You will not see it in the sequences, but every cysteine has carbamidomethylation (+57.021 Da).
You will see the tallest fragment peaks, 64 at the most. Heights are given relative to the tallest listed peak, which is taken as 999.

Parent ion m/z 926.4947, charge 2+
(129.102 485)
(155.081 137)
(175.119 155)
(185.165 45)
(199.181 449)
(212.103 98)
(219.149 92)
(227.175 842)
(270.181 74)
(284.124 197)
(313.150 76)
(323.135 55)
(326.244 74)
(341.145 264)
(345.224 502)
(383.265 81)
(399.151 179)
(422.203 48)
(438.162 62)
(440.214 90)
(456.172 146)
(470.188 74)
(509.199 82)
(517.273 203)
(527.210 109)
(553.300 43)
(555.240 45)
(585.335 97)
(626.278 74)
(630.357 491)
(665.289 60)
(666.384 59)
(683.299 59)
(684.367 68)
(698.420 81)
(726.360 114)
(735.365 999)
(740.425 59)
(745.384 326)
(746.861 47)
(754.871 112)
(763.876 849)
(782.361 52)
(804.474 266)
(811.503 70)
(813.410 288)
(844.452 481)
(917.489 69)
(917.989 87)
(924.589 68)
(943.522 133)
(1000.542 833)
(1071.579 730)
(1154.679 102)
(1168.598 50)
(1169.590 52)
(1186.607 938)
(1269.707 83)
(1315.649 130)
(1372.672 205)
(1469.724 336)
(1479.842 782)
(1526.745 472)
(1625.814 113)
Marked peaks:
175.12,y1 +R
345.22,y3 +GL
517.27,y5 +GD
630.36,y6 +L
745.38,y7 +D
844.45,y8 +V
943.52,y9 +V
1000.54,y10 +G
1071.58,y11 +A
1186.61,y12 +N(+0.98)
1315.65,y13 +E
1372.67,y14 +G
1469.72,y15 +P
735.37,y15++
1526.75,y16 +G
763.88,y16++
1625.81,y17 +V
813.41,y17++
227.18,b2 +IL
326.24,b3 +V
383.27,b4 +G
666.38,b7 +PGE
1168.60,y12-H2O
1169.59,y12-NH3
726.36,y15-H2O++
754.87,y16-H2O++
199.18,a2
917.49,parent-H2O++
917.99,parent-NH3++
155.08,internal GP
212.10,internal GPG
270.18,internal LVG
284.12,internal PGE
341.15,internal GPGE
399.15,internal PGEN(+0.98)
470.19,internal PGEN(+0.98)A
527.21,internal PGEN(+0.98)AG
Likeliest peptide: ILVGPGEN(+0.98)AGVVDLGDGLR
Chance of being right: 99%
PTMs: deamidation on N8; Calculated monoisotopic mass: 1850.9738 Da; Share of listed intensity explained: 78%; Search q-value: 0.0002; From protein: Phosphoribosylformylglycinamidine synthase subunit PurL (purL, P72644); Organism: Synechocystis sp.

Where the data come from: The sample was obtained from Synechocystis sp. PCC 6803 substr. GT-I. Conditions of this sample: strain: PCC 6803 substrain GT-I; material: cells; medium: BG-11; setting: turbidostat photobioreactor, artificial day-night light regime, 7% CO2. Proteolysis: trypsin. Instrument and fragmentation method: Q Exactive HF, HCD.